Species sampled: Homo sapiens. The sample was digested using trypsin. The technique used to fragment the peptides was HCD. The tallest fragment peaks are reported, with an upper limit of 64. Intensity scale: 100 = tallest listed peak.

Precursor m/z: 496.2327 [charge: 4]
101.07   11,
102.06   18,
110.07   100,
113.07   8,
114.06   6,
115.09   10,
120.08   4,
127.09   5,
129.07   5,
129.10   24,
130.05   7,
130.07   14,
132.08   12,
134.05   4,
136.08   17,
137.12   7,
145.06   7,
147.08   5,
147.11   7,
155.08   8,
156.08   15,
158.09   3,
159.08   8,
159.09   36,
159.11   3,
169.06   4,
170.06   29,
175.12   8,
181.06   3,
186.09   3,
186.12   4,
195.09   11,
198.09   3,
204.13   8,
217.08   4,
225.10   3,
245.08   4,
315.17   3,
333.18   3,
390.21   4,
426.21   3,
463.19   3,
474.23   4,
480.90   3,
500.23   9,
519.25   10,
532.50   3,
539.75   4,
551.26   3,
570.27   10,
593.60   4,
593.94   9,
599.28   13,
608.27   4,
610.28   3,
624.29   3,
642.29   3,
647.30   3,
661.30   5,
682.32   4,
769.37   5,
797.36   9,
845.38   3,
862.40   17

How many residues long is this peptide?
It has 18 residues.

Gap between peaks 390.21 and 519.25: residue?
The match is glutamate (E): gap 129.04, residue mass 129.04.

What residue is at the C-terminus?
Arginine, R.

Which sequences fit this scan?
#1 WSGSASRNHHGSAQEQSR, probability 0.99

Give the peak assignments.
ion	m/z
y1	175.12
y3	390.21
y4	519.25
y5	647.30
y8	862.40
y9^2	500.23
y15^3	551.26
y16^3	570.27
y17^3	599.28
y1-17	158.09
y8-17	845.38
precursor^3	661.30
Q immonium	101.07
E immonium	102.06
H immonium	110.07
W immonium	159.09

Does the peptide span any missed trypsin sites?
1 left uncut: after R7.

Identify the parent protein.
Filaggrin (FLG, P20930), residues 637 to 654.